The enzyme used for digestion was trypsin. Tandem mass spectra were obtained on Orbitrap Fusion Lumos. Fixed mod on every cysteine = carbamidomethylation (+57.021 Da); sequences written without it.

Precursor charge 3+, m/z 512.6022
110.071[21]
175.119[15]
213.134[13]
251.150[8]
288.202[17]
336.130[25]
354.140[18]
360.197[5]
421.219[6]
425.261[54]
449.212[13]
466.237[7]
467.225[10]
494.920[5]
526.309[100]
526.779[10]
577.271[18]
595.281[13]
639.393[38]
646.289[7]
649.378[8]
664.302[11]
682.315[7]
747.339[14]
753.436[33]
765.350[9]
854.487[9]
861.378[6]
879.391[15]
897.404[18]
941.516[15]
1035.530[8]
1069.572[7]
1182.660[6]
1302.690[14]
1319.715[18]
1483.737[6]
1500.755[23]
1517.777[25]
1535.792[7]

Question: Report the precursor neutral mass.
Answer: 1534.785 Da, obtained as 3 × (m/z − 1.00728).

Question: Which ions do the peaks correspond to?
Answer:
110.071 Imm-H
175.119 y1
213.134 y3^2
251.150 HL internal
288.202 y2
336.130 b3-H2O
354.140 b3
425.261 y3
466.237 SHLQ internal
467.225 b4
526.309 y4
526.779 y9-NH3^2
577.271 b5-H2O
595.281 b5
639.393 y5
664.302 b6-H2O
682.315 b6
753.436 y6
765.350 b7-H2O
854.487 y7
879.391 b8-H2O
897.404 b8
941.516 y8
1069.572 y9
1182.660 y10
1302.690 y11-NH3
1319.715 y11
1535.792 p

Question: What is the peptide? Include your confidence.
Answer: ESHLQSTNLTHLR (prob. 99%)

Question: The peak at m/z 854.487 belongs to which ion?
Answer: The peak at m/z 854.487 is y7: the last 7 residues (TNLTHLR), charge 1+.

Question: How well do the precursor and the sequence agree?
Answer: Taking 512.6023 as the calculated m/z, the error equals -0.3 ppm.

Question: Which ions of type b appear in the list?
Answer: b3, b4, b5, b6 and b8.